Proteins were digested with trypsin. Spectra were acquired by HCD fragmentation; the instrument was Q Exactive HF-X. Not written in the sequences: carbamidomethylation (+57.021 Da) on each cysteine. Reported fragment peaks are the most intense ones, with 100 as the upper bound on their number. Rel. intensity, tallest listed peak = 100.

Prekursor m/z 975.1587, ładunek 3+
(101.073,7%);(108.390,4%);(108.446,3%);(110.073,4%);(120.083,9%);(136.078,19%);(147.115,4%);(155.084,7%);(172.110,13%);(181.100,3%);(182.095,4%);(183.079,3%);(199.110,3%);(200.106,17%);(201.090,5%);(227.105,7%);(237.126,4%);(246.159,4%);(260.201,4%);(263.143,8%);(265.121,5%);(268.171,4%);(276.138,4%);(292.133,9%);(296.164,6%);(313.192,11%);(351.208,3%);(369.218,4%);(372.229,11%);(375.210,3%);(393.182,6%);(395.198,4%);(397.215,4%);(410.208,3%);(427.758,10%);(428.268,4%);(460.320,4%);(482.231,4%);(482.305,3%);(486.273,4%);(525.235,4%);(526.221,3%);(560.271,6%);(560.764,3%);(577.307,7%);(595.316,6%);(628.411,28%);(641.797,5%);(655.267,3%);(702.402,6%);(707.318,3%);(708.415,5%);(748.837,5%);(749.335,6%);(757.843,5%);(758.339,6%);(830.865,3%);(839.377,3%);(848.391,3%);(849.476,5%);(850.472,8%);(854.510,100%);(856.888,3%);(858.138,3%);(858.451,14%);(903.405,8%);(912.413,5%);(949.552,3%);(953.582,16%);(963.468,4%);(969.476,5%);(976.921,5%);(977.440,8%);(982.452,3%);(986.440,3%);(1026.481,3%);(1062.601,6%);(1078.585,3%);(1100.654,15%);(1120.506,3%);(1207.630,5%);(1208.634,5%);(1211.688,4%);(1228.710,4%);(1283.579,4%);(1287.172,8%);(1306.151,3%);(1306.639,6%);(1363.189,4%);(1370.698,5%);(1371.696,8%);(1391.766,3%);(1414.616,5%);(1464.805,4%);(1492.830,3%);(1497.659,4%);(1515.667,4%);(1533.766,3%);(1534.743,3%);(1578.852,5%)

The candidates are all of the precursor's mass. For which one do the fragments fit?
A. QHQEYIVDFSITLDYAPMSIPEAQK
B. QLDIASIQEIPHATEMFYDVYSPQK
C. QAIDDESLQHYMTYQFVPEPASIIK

QAIDDESLQHYMTYQFVPEPASIIK, labeled C. Count the b and y ions that match: 1 for A, 4 for B and 14 for C.

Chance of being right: 99%
Marked peaks:
* 101.073 = a1
* 110.073 = immonium H
* 120.083 = immonium F
* 136.078 = immonium Y
* 147.115 = y1
* 172.110 = a2
* 182.095 = b2-H2O
* 183.079 = b2-NH3
* 199.110 = PE-CO internal
* 200.106 = b2
* 227.105 = PE internal
* 237.126 = TY-CO internal
* 260.201 = y2
* 265.121 = TY internal
* 276.138 = QF internal
* 292.133 = YQ internal
* 296.164 = b3-NH3
* 313.192 = b3
* 369.218 = PASI internal
* 375.210 = QFV internal
* 393.182 = TYQ internal
* 395.198 = PEPA internal
* 410.208 = b4-H2O
* 427.758 = y8 2+
* 460.320 = y4
* 482.231 = PEPAS internal
* 482.305 = PASII internal
* 525.235 = b5-H2O
* 526.221 = b5-NH3
* 560.271 = b10-H2O 2+
* 595.316 = PEPASI internal
* 628.411 = y6
* 641.797 = b11-H2O 2+
* 655.267 = b6-NH3
* 707.318 = b12-H2O 2+
* 757.843 = b13-H2O 2+
* 758.339 = b13-NH3 2+
* 839.377 = b14-H2O 2+
* 854.510 = y8
* 903.405 = b15-H2O 2+
* 912.413 = b15 2+
* 953.582 = y9
* 969.476 = precursor-NH3 3+
* 977.440 = b16-NH3 2+
* 982.452 = b9-H2O
* 1026.481 = b17-H2O 2+
* 1100.654 = y10
* 1120.506 = b10-NH3
* 1211.688 = y11-NH3
* 1228.710 = y11
* 1283.579 = b11-NH3
* 1306.151 = y22 2+
* 1391.766 = y12
* 1414.616 = b12-NH3
* 1492.830 = y13
* 1515.667 = b13-NH3